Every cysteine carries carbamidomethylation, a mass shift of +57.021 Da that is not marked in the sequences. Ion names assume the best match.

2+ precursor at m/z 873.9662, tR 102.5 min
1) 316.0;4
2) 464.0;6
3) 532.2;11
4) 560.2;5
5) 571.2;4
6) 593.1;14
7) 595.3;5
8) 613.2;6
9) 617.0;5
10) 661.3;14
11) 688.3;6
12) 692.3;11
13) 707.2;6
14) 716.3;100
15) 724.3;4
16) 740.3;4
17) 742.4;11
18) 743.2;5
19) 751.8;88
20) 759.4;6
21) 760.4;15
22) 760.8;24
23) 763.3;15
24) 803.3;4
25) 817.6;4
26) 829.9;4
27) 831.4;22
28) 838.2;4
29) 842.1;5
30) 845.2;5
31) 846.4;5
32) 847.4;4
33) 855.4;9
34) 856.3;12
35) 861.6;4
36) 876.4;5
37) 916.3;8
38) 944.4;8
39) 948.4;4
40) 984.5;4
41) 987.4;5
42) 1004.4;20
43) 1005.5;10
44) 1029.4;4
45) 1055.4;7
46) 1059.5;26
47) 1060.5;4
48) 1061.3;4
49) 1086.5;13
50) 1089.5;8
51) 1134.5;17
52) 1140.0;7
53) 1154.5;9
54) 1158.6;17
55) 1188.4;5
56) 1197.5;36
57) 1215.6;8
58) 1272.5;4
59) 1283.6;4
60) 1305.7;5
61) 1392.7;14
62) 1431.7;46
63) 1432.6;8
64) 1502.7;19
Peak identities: y14-H2O++ = 751.8; b11-H2O = 1197.5; y10 = 1059.5; y14++ = 760.8; y8 = 831.4; y14-H2O = 1502.7; y11 = 1158.6; y7 = 760.4; y6 = 661.3; y13 = 1392.7; b10 = 1086.5; y7-H2O = 742.4; y5 = 532.2; y9 = 944.4; b8 = 916.3; b11 = 1215.6; b6 = 688.3; y12 = 1305.7; b9 = 987.4; b5-H2O = 571.2; b7 = 803.3; y10 isotope = 1060.5
Best hit: LIQSM[Oxidation]VDLAVESALNK
Chance of being right: 99%
Not ruled out: none
Modifications: oxidation on M5
Formula: C75H131N19O26S
Monoisotopic mass: 1745.9233 Da
Share of listed intensity explained: 47%
Cleavages seen: 10 of 15
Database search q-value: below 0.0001
Residues whose order the peaks leave open: S12-K16

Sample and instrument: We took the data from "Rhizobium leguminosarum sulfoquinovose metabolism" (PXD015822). The specimen is from Rhizobium cf. leguminosarum. Sample details: material: whole cell lysate; treatment: sulfoquinovose. The enzyme used for digestion was trypsin. Mass spectrometer LTQ Orbitrap Elite, fragmentation CID. Fragment tolerance: 0.5 m/z.